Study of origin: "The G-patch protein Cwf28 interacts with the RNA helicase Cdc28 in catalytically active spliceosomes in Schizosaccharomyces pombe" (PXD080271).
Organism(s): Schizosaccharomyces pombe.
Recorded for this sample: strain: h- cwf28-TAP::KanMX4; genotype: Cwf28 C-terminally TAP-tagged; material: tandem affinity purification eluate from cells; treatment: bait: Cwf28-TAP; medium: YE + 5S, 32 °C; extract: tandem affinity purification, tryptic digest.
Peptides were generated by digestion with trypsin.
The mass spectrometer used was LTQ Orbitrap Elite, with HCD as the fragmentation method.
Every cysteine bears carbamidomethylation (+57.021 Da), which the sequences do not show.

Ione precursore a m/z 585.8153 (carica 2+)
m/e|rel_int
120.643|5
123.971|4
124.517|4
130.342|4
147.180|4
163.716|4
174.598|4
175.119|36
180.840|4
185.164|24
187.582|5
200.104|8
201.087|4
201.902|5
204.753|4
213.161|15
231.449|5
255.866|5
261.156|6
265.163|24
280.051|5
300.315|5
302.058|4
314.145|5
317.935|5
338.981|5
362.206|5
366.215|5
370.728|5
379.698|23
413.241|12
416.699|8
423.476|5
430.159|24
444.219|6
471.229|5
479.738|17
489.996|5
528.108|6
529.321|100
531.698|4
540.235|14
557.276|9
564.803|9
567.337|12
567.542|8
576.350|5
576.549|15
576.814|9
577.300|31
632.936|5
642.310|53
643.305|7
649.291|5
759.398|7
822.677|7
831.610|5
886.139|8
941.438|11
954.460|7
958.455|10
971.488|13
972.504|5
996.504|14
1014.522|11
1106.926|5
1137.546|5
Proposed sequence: LVAENDPTRR 98%
Modifications: none | Elemental formula: C48H83N17O17 | Precursor mass error: +0.7 ppm | Intensity explained: 54% | Organism: Schizosaccharomyces pombe | Precursor neutral mass: 1169.616 Da | Residues whose order the peaks leave open: L1-V2, N5-D6, P7-R9
What each peak is: 175.12 is y1, 185.16 is a2, 201.09 is internal-AE, 213.16 is b2, 379.70 is y6 2+, 413.24 is b4, 430.16 is internal-AEND, 444.22 is y7 2+, 471.23 is y8-NH3 2+, 479.74 is y8 2+, 529.32 is y4, 576.81 is prec-H2O 2+, 577.30 is prec-NH3 2+, 642.31 is b6, 941.44 is y8-NH3, 958.46 is y8, 996.50 is b9